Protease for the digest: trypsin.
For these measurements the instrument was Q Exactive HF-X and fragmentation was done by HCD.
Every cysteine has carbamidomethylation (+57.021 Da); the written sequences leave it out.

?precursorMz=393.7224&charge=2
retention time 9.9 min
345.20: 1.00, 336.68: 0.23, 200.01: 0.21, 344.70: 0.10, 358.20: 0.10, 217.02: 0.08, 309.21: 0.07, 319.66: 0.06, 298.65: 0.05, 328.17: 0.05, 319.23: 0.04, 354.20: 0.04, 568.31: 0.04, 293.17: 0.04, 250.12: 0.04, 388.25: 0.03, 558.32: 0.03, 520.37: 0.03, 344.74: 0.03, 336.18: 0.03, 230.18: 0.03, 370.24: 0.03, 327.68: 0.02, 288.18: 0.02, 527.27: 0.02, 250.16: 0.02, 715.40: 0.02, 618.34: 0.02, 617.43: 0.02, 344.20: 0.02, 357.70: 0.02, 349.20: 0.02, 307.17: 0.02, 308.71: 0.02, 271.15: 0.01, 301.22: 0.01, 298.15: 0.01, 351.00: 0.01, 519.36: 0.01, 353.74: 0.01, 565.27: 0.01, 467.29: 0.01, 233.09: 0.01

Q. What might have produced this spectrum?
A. APK[Label:2H(4)]S[Phospho]PAK[Label:2H(4)]
Match confidence: 99%

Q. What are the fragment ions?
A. 301.22 is b3 | 309.21 is y6-H3PO4^2 | 319.23 is y3 | 344.74 is prec-H3PO4^2 | 349.20 is y6-H2O^2 | 358.20 is y6^2 | 370.24 is b4-H3PO4 | 388.25 is y4-H3PO4 | 467.29 is b5-H3PO4 | 520.37 is y5-H3PO4 | 565.27 is b5 | 617.43 is y6-H3PO4 | 618.34 is y5 | 715.40 is y6

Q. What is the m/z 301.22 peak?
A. The peak at m/z 301.22 is the ion b3, which here means the first 3 residues (APK), charge 1+.

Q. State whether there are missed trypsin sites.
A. No, none.

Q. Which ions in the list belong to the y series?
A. y3, y5 and y6.